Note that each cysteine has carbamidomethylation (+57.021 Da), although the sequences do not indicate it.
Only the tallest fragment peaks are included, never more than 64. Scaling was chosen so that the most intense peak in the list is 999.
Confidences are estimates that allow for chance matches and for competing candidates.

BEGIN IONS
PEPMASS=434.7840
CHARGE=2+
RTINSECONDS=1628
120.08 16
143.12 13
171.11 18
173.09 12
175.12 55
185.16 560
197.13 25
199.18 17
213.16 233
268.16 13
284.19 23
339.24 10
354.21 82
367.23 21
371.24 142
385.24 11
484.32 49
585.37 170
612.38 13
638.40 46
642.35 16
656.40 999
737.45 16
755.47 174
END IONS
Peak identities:
143.12	int(VA-CO)
171.11	int(VA)
173.09	int(AT)
175.12	y1
185.16	a2
197.13	int(PV)
213.16	b2
284.19	b3
354.21	y3-NH3
367.23	b4-H2O
371.24	y3
385.24	b4
484.32	y4
585.37	y5
638.40	y6-H2O
656.40	y6
737.45	y7-H2O
755.47	y7
Hits:
1. IVATIPVR [99%]
PTMs: none
Molecular formula: C40H73N11O10
Calculated monoisotopic mass: 867.5542 Da
Mass error: -0.9 ppm
Backbone bonds with an ion: 6 of 7
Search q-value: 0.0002
Precursor neutral mass: 867.553 Da
Residues the ladder does not order: P6-V7

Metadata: Proteins were proteolysed with trypsin. The measurements used Orbitrap Exploris 480 as the mass spectrometer and HCD for fragmentation.